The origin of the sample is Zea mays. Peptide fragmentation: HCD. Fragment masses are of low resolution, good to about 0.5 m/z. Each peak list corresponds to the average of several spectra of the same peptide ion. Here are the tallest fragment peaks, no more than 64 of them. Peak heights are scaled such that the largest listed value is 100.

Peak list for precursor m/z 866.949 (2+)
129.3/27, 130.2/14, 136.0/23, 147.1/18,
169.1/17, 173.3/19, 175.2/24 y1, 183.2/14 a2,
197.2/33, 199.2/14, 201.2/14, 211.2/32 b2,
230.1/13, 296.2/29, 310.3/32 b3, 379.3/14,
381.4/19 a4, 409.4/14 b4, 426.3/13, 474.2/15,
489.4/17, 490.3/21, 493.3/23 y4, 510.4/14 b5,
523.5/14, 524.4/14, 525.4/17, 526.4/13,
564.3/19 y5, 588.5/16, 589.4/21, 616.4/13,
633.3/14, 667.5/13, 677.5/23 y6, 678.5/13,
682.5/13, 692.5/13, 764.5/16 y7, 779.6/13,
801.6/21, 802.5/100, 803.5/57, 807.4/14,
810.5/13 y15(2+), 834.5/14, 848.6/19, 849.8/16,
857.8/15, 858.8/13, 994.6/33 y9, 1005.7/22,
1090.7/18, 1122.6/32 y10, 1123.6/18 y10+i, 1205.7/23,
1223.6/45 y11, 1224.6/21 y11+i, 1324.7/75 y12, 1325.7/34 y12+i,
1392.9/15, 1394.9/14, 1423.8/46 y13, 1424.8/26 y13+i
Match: LPVVTTQETSLAASC[Carbamidomethyl]R
Est. probability: 99%
Lower-ranked matches: nothing close
Modifications: carbamidomethylation on C15; Chemical formula: C72H125N21O26S; Theoretical neutral mass: 1731.8825 Da; Matched intensity: 40%